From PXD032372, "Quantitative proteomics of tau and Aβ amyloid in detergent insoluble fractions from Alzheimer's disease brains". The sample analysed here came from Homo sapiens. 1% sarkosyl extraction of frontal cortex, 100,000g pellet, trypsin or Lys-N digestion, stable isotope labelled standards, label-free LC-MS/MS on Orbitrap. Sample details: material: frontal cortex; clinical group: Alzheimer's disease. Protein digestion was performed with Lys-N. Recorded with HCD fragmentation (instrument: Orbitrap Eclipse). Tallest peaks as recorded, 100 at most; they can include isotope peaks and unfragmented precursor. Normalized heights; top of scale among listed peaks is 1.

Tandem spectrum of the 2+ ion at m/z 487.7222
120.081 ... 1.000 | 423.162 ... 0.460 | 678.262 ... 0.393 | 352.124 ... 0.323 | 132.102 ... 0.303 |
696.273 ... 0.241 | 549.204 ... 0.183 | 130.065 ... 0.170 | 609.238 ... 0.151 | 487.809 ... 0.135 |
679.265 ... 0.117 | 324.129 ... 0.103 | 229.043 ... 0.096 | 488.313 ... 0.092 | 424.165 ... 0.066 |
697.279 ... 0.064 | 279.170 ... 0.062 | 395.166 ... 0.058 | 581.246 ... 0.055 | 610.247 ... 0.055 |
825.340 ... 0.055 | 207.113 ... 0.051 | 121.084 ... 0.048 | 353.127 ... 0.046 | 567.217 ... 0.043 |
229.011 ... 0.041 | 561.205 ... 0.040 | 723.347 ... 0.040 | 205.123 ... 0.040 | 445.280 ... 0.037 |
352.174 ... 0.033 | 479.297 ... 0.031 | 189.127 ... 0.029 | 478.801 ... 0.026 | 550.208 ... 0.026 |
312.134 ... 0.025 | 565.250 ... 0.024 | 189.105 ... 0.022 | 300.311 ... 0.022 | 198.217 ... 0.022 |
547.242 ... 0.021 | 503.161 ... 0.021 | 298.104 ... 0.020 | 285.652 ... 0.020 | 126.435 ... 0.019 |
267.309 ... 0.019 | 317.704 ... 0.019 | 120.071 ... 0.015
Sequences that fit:
1. (ac)-GDHAWSFL - 0.99
Formula: C46H59N11O13
Theoretical neutral mass: 973.4294 Da
Error: +0.5 ppm
Bond coverage: 5 of 7
From protein: ADP/ATP translocase 1 (SLC25A4, P12235)
Protein positions: 2-9
Species: Homo sapiens
Precursor neutral mass: 973.430 Da
Peak identities:
immonium F 120.081
immonium F iso1 121.084
y(1) 132.102
y(2) 279.170
a(3) 324.129
b(3) 352.124
b(3) iso1 353.127
a(4) 395.166
b(4) 423.162
b(4) iso1 424.165
a(5) 581.246
b(5) 609.238
b(6)-H2O 678.262
b(6)-H2O iso1 679.265
b(6) 696.273
b(6) iso1 697.279